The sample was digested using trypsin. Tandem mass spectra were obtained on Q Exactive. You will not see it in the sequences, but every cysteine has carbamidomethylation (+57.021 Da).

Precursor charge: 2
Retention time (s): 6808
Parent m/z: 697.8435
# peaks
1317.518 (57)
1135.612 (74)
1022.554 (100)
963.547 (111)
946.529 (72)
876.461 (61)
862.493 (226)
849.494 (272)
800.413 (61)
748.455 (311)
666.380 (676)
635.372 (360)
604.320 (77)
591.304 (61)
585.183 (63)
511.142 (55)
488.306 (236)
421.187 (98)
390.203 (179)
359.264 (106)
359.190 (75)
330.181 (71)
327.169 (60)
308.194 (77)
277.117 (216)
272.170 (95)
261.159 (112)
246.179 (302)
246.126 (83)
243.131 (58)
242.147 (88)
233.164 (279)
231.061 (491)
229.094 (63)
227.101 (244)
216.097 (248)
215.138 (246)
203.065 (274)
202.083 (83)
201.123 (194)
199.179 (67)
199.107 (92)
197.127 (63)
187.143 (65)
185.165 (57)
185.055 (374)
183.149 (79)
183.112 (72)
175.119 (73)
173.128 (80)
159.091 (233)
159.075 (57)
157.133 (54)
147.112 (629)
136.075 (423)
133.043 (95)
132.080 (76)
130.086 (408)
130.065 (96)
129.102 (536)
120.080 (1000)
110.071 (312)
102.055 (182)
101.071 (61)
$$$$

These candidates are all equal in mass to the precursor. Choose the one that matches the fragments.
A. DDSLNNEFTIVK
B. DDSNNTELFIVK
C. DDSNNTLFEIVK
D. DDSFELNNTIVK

Option: C; peptide: DDSNNTLFEIVK. Matched fragment ions of the b and y series: 4 for A, 7 for B, 9 for C and 4 for D.

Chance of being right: 99%
Fragment matches:
y1	147.11
y2	246.18
y3	359.26
y4	488.31
y5	635.37
y6	748.46
y7	849.49
y8	963.55
b2	231.06
y1-H2O	129.10
y1-NH3	130.09
y8-NH3	946.53
a2	203.07
LFE internal	390.20
imm. E	102.06
imm. F	120.08